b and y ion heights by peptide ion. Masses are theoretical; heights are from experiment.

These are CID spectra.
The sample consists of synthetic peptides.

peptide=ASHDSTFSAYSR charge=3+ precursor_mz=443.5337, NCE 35
- 131.579 1 = y2(2+)
- 159.076 4 = b2
- 175.119 1 = y1
- 213.111 2 = y3(2+)
- 248.629 6 = y4(2+)
- 262.151 10 = y2
- 292.145 27 = y5(2+)
- 300.125 3 = b6(2+)
- 365.680 15 = y6(2+)
- 373.659 23 = b7(2+)
- 411.162 4 = b4
- 416.203 1 = y7(2+)
- 417.175 13 = b8(2+)
- 425.214 100 = y3
- 452.693 8 = b9(2+)
- 459.719 2 = y8(2+)
- 496.251 28 = y4
- 498.194 2 = b5
- 534.225 4 = b10(2+)
- 577.741 3 = b11(2+)
- 583.283 40 = y5
- 585.762 1 = y10(2+)
- 599.242 9 = b6
- 730.352 2 = y6
- 746.310 15 = b7
- 833.342 3 = b8

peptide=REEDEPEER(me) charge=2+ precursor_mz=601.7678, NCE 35
- 189.135 13 = y1
- 286.151 6 = b2
- 318.177 60 = y2
- 378.662 1 = b6(2+)
- 415.194 10 = b3
- 443.183 3 = b7(2+)
- 447.220 4 = y3
- 523.717 5 = y8(2+)
- 530.221 100 = b4
- 544.273 53 = y4
- 659.263 32 = b5
- 673.315 79 = y5
- 756.316 2 = b6
- 788.342 10 = y6
- 885.358 57 = b7
- 917.385 9 = y7
- 1014.401 18 = b8
- 1046.427 5 = y8

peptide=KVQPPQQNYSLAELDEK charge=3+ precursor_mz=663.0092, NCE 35
- 276.155 2 = y2
- 339.700 4 = b6(2+)
- 356.229 19 = b3
- 391.182 3 = y3
- 403.730 2 = b7(2+)
- 409.219 2 = y7(2+)
- 452.735 2 = y8(2+)
- 460.751 3 = b8(2+)
- 504.266 3 = y4
- 542.283 21 = b9(2+)
- 585.799 7 = b10(2+)
- 633.309 17 = y5
- 642.341 28 = b11(2+)
- 655.317 3 = y11(2+)
- 678.393 10 = b6
- 704.346 16 = y6
- 719.346 4 = y12(2+)
- 742.381 6 = b13(2+)
- 767.873 6 = y13(2+)
- 798.923 7 = b14(2+)
- 806.452 2 = b7
- 816.399 100 = y14(2+)
- 817.430 21 = y7
- 856.436 5 = b15(2+)
- 880.429 3 = y15(2+)
- 904.462 16 = y8
- 920.495 4 = b8
- 929.963 1 = y16(2+)
- 1067.526 3 = y9
- 1083.558 1 = b9
- 1170.590 1 = b10
- 1181.568 2 = y10

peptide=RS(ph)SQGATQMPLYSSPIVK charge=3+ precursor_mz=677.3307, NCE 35
- 334.132 3 = b6(2+)
- 384.655 3 = b7(2+)
- 397.226 1 = y7(2+)
- 411.139 1 = b3
- 448.685 16 = b8(2+)
- 456.318 29 = y4
- 502.295 100 = y9(2+)
- 514.205 50 = b9(2+)
- 539.197 3 = b4
- 543.350 17 = y5
- 562.731 9 = b10(2+)
- 567.815 19 = y10(2+)
- 596.219 4 = b5
- 619.273 22 = b11(2+)
- 630.382 30 = y6
- 631.844 11 = y11(2+)
- 667.256 5 = b6
- 700.805 13 = b12(2+)
- 717.887 4 = y13(2+)
- 744.321 12 = b13(2+)
- 746.397 1 = y14(2+)
- 768.304 5 = b7
- 787.837 13 = b14(2+)
- 793.445 33 = y7
- 810.427 2 = y15(2+)
- 836.363 2 = b15(2+)
- 853.943 1 = y16(2+)
- 892.906 3 = b16(2+)
- 896.362 17 = b8
- 906.529 9 = y8
- 937.442 2 = y17(2+)
- 942.440 18 = b17(2+)
- 1003.582 83 = y9
- 1027.403 42 = b9
- 1134.623 4 = y10

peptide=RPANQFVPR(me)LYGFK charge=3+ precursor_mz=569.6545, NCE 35
- 254.161 1 = b2
- 284.154 3 = b5(2+)
- 294.181 4 = y2
- 325.198 1 = b3
- 351.203 4 = y3
- 357.688 6 = b6(2+)
- 407.222 5 = b7(2+)
- 439.241 6 = b4
- 447.763 6 = y7(2+)
- 455.748 4 = b8(2+)
- 497.298 12 = y8(2+)
- 514.266 2 = y4
- 540.807 11 = b9(2+)
- 597.349 3 = b10(2+)
- 627.350 4 = y5
- 678.880 11 = b11(2+)
- 691.883 4 = y11(2+)
- 707.391 24 = b12(2+)
- 714.368 19 = b6
- 727.401 2 = y12(2+)
- 775.928 20 = y13(2+)
- 780.925 100 = b13(2+)
- 797.467 4 = y6
- 813.437 8 = b7
- 894.520 23 = y7
- 993.588 5 = y8
- 1140.656 2 = y9

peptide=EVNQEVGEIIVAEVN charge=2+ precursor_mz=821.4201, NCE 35
- 343.161 11 = b3
- 361.172 16 = y3
- 432.209 24 = y4
- 471.220 14 = b4
- 531.277 43 = y5
- 600.262 14 = b5
- 644.361 73 = y6
- 699.331 100 = b6
- 756.352 27 = b7
- 757.445 65 = y7
- 885.395 43 = b8
- 886.488 11 = y8
- 943.509 70 = y9
- 998.479 95 = b9
- 1042.578 22 = y10
- 1111.563 76 = b10
- 1171.620 8 = y11
- 1210.631 86 = b11
- 1281.668 41 = b12
- 1299.679 5 = y12
- 1410.711 35 = b13
- 1509.780 8 = b14

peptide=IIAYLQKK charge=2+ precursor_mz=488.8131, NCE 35
- 147.113 2 = y1
- 227.175 19 = b2
- 275.208 2 = y2
- 298.213 6 = b3
- 375.729 18 = y6(2+)
- 403.266 3 = y3
- 432.271 23 = y7(2+)
- 461.276 10 = b4
- 516.350 10 = y4
- 574.360 2 = b5
- 679.414 16 = y5
- 702.419 2 = b6
- 750.451 100 = y6
- 830.513 3 = b7
- 863.535 5 = y7